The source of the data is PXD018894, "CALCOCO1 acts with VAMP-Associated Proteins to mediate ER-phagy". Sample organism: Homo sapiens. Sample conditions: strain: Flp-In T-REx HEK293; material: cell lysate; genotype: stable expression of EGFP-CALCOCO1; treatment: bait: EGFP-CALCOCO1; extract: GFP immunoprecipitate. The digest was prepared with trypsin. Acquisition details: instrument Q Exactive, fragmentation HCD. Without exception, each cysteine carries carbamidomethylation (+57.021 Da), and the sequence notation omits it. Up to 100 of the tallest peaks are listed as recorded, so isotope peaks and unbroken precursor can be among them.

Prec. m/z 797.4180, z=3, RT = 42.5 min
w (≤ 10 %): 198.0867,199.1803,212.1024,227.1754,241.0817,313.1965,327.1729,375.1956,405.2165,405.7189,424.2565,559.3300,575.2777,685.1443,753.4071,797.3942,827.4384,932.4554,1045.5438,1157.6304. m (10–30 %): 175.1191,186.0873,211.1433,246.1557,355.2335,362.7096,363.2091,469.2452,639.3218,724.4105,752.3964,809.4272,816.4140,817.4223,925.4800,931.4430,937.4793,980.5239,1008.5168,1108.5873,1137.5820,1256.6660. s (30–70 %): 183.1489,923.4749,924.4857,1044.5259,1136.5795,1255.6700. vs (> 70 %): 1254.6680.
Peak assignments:
mz,ion
175.1191,y(1)
183.1489,int(PI-CO)
186.0873,int(GQ)
199.1803,int(II-CO)
211.1433,int(PI)
227.1754,int(II)
246.1557,y(2)
313.1965,b(3)
375.1956,y(3)
405.2165,b(8)²⁺
469.2452,b(9)²⁺
575.2777,y(5)
639.3218,b(6)
724.4105,a(7)
752.3964,b(7)
809.4272,b(8)
816.4140,y(7)
817.4223,y(7) 13C
924.4857,y(17)-H2O²⁺
931.4430,y(8)
937.4793,b(9)
980.5239,a(10)
1008.5168,b(10)
1044.5259,y(9)
1108.5873,b(21)²⁺
1136.5795,b(11)
1137.5820,b(11) 13C
1157.6304,y(10)
1254.6680,y(11)
1255.6700,y(11) 13C
1256.6660,y(11) 13C2
Hits: {"VGRPS[+27.9949]NIGQAQPIIDQLAEEAR": "leaning", "[+27.9949]-VGRPSNIGQAQPIIDQLAEEAR": "doubtful"}
Protein: Poly(U)-binding-splicing factor PUF60 (PUF60, Q9UHX1)
Position in protein: 202-223
Species: Homo sapiens
Observed mass: 2389.232 Da